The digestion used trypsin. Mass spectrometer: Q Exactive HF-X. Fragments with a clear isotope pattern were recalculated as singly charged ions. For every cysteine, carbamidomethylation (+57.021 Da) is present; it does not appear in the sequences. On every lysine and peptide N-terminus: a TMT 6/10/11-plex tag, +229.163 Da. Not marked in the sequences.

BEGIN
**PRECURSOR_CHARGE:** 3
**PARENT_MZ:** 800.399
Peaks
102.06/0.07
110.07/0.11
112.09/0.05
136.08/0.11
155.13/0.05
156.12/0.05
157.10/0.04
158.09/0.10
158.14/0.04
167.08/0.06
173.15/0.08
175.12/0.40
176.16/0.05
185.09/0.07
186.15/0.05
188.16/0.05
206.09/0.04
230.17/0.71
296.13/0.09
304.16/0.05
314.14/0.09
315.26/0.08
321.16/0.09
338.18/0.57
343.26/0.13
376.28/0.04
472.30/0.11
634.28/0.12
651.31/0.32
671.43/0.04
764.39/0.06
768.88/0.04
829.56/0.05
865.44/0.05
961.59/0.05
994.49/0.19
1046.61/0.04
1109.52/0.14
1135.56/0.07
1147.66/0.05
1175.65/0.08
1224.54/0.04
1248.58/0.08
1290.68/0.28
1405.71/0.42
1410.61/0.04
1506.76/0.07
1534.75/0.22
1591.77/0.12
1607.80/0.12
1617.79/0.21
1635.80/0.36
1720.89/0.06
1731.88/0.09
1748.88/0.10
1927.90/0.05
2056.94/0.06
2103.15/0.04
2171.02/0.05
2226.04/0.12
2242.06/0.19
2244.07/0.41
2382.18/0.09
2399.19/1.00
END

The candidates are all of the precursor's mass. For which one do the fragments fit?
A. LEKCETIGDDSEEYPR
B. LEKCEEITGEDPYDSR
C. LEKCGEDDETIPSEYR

Answer: C
Matched ions (b and y): 7 for A, 7 for B and 21 for C.

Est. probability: 99%
Identified fragments: 175.12 -> y1, 338.18 -> y2, 651.31 -> y5, 764.39 -> y6, 865.44 -> y7, 994.49 -> y8, 1109.52 -> y9, 1224.54 -> y10, 1410.61 -> y12, 1927.90 -> y14, 2056.94 -> y15, 343.26 -> b1, 472.30 -> b2, 829.56 -> b3, 1046.61 -> b5, 1175.65 -> b6, 1290.68 -> b7, 1405.71 -> b8, 1534.75 -> b9, 1635.80 -> b10, 1748.88 -> b11, 158.09 -> y1-NH3, 321.16 -> y2-NH3, 634.28 -> y5-NH3, 1617.79 -> b10-H2O, 315.26 -> a1, 1147.66 -> a6, 1506.76 -> a9, 1607.80 -> a10, 1720.89 -> a11, 2399.19 -> prec, 157.10 -> internal PS-CO, 167.08 -> internal PS-H2O, 185.09 -> internal PS, 296.13 -> internal PSE-H2O, 314.14 -> internal PSE, 102.06 -> Imm-E, 112.09 -> Imm-R-NH3, 136.08 -> Imm-Y, 230.17 -> intact tag